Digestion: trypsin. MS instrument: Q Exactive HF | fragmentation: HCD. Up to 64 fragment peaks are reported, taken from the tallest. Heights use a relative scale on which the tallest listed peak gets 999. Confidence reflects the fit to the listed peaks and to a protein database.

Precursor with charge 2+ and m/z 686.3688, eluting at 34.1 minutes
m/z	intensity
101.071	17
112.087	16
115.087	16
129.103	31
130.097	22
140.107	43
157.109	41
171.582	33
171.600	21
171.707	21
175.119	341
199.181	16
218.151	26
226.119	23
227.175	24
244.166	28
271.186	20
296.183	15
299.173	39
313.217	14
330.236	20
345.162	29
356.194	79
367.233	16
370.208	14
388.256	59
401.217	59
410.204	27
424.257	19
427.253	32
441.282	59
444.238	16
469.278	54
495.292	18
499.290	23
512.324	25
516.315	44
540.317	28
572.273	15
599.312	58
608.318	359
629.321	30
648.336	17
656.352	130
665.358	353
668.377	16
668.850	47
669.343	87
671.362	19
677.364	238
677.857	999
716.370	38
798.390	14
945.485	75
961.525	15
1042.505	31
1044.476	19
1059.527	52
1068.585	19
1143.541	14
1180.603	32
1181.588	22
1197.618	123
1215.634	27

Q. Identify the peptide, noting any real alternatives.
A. RRNPAGSVVMER (firm)

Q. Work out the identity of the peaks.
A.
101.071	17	n/a
112.087	16	imm R-NH3
115.087	16	n/a
129.103	31	n/a
130.097	22	n/a
140.107	43	n/a
157.109	41	y1-H2O+
171.582	33	n/a
171.600	21	n/a
171.707	21	n/a
175.119	341	y1+
199.181	16	n/a
218.151	26	n/a
226.119	23	internal PAG
227.175	24	n/a
244.166	28	n/a
271.186	20	n/a
296.183	15	b2-NH3+
299.173	39	n/a
313.217	14	n/a
330.236	20	n/a
345.162	29	n/a
356.194	79	n/a
367.233	16	n/a
370.208	14	n/a
388.256	59	n/a
401.217	59	n/a
410.204	27	n/a
424.257	19	n/a
427.253	32	b3+
441.282	59	n/a
444.238	16	n/a
469.278	54	n/a
495.292	18	n/a
499.290	23	n/a
512.324	25	n/a
516.315	44	n/a
540.317	28	n/a
572.273	15	n/a
599.312	58	b11++
608.318	359	y11++
629.321	30	n/a
648.336	17	n/a
656.352	130	n/a
665.358	353	n/a
668.377	16	n/a
668.850	47	n/a
669.343	87	n/a
671.362	19	n/a
677.364	238	parent-H2O++
677.857	999	parent-NH3++
716.370	38	n/a
798.390	14	n/a
945.485	75	y9+
961.525	15	n/a
1042.505	31	y10-NH3+
1044.476	19	n/a
1059.527	52	y10+
1068.585	19	b10+
1143.541	14	n/a
1180.603	32	b11-NH3+
1181.588	22	n/a
1197.618	123	b11+
1215.634	27	y11+

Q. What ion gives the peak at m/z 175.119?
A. The peak at m/z 175.119 is assigned to y1+, which represents the last residue (R), charge 1+.

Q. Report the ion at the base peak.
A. It is parent-NH3++ at m/z 677.857: the whole peptide after loss of ammonia.

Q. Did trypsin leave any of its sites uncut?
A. Missed cleavages: 2; C-terminal to R1 and R2.